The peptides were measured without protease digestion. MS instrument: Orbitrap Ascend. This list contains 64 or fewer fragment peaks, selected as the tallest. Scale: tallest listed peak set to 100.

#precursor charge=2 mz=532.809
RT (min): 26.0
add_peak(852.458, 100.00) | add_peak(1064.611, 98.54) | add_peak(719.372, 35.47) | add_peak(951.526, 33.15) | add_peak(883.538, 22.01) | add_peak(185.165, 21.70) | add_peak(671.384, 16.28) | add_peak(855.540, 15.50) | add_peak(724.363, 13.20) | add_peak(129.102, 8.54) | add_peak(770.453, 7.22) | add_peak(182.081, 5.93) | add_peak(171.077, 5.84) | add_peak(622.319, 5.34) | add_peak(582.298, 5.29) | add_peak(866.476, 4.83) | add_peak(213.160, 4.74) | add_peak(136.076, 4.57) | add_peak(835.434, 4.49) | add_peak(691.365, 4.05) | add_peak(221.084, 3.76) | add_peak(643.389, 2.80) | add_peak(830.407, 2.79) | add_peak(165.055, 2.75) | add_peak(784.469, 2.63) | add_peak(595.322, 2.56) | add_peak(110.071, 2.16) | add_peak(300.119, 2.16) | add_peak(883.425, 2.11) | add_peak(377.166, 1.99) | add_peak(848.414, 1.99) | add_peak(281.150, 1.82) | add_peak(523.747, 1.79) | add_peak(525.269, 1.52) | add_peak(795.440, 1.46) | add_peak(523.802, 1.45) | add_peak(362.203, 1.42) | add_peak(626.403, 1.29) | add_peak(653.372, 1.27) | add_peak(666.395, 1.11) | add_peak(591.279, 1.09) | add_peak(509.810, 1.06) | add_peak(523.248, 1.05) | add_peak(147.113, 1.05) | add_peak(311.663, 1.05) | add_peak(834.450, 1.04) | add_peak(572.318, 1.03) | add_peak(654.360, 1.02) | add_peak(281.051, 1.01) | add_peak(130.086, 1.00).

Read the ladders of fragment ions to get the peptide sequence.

The 2+ precursor ion, m/z 532.809, has neutral mass 1063.603 Da.

Beginning at water plus a proton (19.018), read the y ions from the C-terminus:
y1 182.081: +163.063 = Y
y2 281.150: +99.069 = V
y(n) 595.322: +314.172 = perhaps K + W (order unknown)
y(n) 724.363: +129.041 = E
y(n) 852.458: +128.095 = K
y(n) 951.526: +99.068 = V
How far from the last y ion to MH+? 113.08 = L/I

From the N-terminus, the b series, with one proton (1.007) as its origin:
b2 213.160: +212.153 = perhaps L/I + V (order unknown)
b(n) 626.403: +413.243 = an unresolved gap
b(n) 784.469: +158.066 = perhaps A + S, or G + T (order unknown)
b(n) 883.538: +99.069 = V
The whole peptide (MH+ - H2O) lies 163.06 above the last b ion, matching Y

Joining the ladders at b 626.403 and y 595.322: 156.11 = R

Reading, N- to C-terminus: LVKER[158.066]VY (unresolved stretches are given as masses). L stands for leucine or isoleucine, which have the same mass.

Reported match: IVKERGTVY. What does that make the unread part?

- GT: calculated 158.069, observed 158.066
Peptide mass: 1063.603 Da (calculated).

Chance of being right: 99%
Fragment assignments: 182.081 (y1+), 281.150 (y2+), 595.322 (y5+), 724.363 (y6+), 852.458 (y7+), 951.526 (y8+), 213.160 (b2+), 626.403 (b5+), 784.469 (b7+), 883.538 (b8+), 834.450 (y7-H2O+), 835.434 (y7-NH3+), 666.395 (b6-NH3+), 185.165 (a2+), 855.540 (a8+), 523.802 (prec-H2O++), 1064.611 (prec+), 136.076 (imm(Y))